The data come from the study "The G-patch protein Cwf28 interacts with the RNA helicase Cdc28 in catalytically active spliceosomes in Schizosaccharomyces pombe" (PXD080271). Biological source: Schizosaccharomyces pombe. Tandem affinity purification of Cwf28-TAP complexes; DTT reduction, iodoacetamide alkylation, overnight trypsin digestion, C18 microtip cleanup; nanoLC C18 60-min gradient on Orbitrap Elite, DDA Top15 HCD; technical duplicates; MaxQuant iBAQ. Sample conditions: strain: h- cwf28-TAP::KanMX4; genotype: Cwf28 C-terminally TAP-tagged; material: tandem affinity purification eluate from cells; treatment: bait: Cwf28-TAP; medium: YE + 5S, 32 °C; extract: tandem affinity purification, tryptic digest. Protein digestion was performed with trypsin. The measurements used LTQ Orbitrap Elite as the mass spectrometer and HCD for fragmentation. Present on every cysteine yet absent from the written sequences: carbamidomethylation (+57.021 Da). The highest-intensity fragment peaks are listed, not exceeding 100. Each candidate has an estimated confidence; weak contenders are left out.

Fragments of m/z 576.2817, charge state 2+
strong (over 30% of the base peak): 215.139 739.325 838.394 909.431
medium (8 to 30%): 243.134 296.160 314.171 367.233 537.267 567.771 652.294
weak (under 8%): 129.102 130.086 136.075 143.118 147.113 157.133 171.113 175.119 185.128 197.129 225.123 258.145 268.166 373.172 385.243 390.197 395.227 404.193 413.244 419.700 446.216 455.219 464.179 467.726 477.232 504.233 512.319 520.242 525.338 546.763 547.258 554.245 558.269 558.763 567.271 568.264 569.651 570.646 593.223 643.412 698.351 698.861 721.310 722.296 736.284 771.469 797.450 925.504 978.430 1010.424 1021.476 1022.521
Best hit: ELAVSDFNEK
Confidence in the match: firm, 99%
Mods: none
Chemical formula: C50H78N12O19
Share of listed intensity explained: 83%
Bonds covered: 8 of 9
Protein's organism: Schizosaccharomyces pombe
Order not fixed by the main ion series: N8-E9
Fragment ions: y1 = 147.11 | y3 = 390.20 | y4 = 537.27 | y5 = 652.29 | y6 = 739.33 | y7 = 838.39 | y7++ = 419.70 | y8 = 909.43 | y8++ = 455.22 | y9 = 1022.52 | b2 = 243.13 | b3 = 314.17 | b4 = 413.24 | y1-H2O = 129.10 | y1-NH3 = 130.09 | y2-H2O = 258.15 | y3-NH3 = 373.17 | y4-NH3 = 520.24 | y6-H2O = 721.31 | y6-NH3 = 722.30 | y8-H2O++ = 446.22 | b2-H2O = 225.12 | b3-H2O = 296.16 | b4-H2O = 395.23 | a2 = 215.14 | a4 = 385.24 | precursor-H2O++ = 567.27 | precursor-NH3++ = 567.77 | internal AV-CO = 143.12 | internal LA-CO = 157.13 | internal AV = 171.11 | internal LA = 185.13 | internal SDFN = 464.18